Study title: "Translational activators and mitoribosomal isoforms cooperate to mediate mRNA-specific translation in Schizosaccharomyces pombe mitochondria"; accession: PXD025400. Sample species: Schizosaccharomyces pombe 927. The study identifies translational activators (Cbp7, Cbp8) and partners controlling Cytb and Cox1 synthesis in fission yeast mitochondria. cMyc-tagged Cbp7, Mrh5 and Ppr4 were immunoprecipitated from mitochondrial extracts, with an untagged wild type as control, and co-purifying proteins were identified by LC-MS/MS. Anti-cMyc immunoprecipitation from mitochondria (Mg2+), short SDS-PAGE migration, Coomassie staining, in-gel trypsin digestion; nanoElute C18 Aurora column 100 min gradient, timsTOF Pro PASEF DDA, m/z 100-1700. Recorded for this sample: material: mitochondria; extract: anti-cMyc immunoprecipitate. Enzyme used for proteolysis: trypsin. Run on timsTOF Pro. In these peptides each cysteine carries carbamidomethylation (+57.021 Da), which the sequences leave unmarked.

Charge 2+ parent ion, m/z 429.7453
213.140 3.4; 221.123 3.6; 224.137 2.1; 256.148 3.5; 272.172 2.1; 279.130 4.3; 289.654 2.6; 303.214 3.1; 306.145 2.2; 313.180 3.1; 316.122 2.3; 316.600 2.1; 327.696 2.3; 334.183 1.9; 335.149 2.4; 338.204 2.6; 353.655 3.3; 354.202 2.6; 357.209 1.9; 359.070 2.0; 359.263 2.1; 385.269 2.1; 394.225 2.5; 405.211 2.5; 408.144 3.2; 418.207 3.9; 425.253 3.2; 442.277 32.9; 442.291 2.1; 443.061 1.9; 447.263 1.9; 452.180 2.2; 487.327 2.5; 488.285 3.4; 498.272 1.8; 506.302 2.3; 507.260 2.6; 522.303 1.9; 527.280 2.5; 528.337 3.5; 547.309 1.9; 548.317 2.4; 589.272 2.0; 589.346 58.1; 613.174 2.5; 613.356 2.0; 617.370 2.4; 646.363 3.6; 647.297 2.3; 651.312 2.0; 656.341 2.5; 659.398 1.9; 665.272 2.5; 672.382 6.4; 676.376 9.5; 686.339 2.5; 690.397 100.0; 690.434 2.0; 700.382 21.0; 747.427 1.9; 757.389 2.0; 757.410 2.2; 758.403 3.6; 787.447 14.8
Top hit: APTFGIPR
Match confidence: very high
Lower-ranked matches: none close
PTMs: none
Calculated monoisotopic mass: 857.4759 Da
Precursor mass error: +0.1 ppm
Intensity explained: 57%
Protein: Uncharacterized ubiquitin-like protein C1E8.02 (SPBC1E8.02, O42967)
Location: 445-452
Organism: Schizosaccharomyces pombe
Observed mass: 857.476 Da
Residues whose order the peaks leave open: G5-I6, P7-R8
Fragment matches: y2 272.172; int TFG 306.145; y7²⁺ 394.225; y4-NH3 425.253; y4 442.277; y5 589.346; y6-H2O 672.382; y6 690.397; y7 787.447